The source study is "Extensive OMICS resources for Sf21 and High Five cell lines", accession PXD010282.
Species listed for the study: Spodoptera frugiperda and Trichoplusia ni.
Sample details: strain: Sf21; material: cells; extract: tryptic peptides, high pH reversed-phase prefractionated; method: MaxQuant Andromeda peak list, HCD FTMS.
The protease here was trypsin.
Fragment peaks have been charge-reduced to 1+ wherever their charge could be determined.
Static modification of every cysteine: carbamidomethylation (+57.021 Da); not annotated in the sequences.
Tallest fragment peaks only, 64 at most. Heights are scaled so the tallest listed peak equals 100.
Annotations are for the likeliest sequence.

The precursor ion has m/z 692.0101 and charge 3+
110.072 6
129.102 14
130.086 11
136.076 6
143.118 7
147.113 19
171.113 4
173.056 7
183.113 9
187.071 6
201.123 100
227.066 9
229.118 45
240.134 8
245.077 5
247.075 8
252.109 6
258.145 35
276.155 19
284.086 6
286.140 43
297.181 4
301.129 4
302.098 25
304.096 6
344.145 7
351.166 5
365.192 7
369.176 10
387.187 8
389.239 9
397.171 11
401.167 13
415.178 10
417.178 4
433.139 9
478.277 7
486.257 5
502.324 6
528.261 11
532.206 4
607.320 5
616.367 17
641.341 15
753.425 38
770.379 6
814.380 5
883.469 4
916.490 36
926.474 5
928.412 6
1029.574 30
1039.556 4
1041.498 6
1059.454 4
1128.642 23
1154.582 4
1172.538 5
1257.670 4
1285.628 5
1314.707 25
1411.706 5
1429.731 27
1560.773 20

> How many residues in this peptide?
18 amino acid residues.

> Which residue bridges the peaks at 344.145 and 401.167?
The spacing comes out at 57.022. That corresponds to glycine (G), residue mass 57.021.

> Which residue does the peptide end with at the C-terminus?
That is lysine (K).

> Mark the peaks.
y1 at 147.113 | y2 at 276.155 | y3 at 389.239 | y4 at 502.324 | y5 at 616.367 | y6 at 753.425 | y7 at 916.490 | y8 at 1029.574 | y9 at 1128.642 | y11 at 1314.707 | y12 at 1429.731 | y13 at 1560.773 | b2 at 229.118 | b3 at 344.145 | b4 at 401.167 | y1-H2O at 129.102 | y1-NH3 at 130.086 | y2-H2O at 258.145 | a2 at 201.123 | internal-GL-CO at 143.118 | internal-GL at 171.113 | internal-DG at 173.056 | internal-GE at 187.071 | internal-ED-H2O at 227.066 | internal-ED at 245.077 | internal-MD at 247.075 | internal-HN at 252.109 | internal-EDG-H2O at 284.086 | internal-DGL at 286.140 | internal-YH at 301.129 | internal-EDG at 302.098 | internal-MDG at 304.096 | internal-HNL at 365.192 | internal-DGLM at 417.178 | internal-MDGE at 433.139 | internal-HNLI at 478.277 | imm(H) at 110.072 | imm(Y) at 136.076

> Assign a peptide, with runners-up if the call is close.
VEDGLMDGEVLYHNLIEK (0.99)

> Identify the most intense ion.
The peak at m/z 201.123 is the ion a2, which here means the first 2 residues (VE), charge 1+, minus CO.